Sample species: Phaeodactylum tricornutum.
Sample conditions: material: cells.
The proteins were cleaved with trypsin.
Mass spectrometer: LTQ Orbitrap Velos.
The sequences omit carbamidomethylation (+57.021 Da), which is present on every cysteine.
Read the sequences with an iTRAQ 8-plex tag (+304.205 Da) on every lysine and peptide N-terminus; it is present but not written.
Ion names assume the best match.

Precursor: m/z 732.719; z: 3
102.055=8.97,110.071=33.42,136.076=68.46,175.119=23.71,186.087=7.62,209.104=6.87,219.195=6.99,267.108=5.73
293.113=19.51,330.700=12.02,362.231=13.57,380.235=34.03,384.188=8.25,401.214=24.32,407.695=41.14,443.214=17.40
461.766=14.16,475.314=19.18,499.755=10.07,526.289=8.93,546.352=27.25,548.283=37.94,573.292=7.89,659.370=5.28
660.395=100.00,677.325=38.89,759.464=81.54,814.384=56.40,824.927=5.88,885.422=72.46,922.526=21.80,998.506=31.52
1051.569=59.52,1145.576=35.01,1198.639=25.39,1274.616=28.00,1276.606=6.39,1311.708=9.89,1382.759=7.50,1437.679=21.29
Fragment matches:
175.119: y1 +R
401.214: y3 +PE
548.283: y4 +F
677.325: y5 +E
814.384: y6 +H
407.695: y6^2
885.422: y7 +A
443.214: y7^2
998.506: y8 +L
499.755: y8^2
1145.576: y9 +F
573.292: y9^2
1274.616: y10 +E
1437.679: y11 +Y
362.231: b1 +G
475.314: b2 +L
546.352: b3 +A
660.395: b4 +N
759.464: b5 +V
922.526: b6 +Y
1051.569: b7 +E
1198.639: b8 +F
1311.708: b9 +L
1382.759: b10 +A
824.927: b12^2 +HE
384.188: y3-NH3
186.087: AN internal
209.104: AH internal
267.108: HE internal
293.113: YE internal
102.055: imm(E)
110.071: imm(H)
136.076: imm(Y)
ID: GLANVYEFLAHEFPER (firm, 99%)
Modified residues: only the fixed ones
Molecular formula: C95[13C]7H150N25[15N]O28
Theoretical neutral mass: 2195.1318 Da
Share of listed intensity explained: 92%
Observed mass: 2195.135 Da
Residues whose order the peaks leave open: P14-E15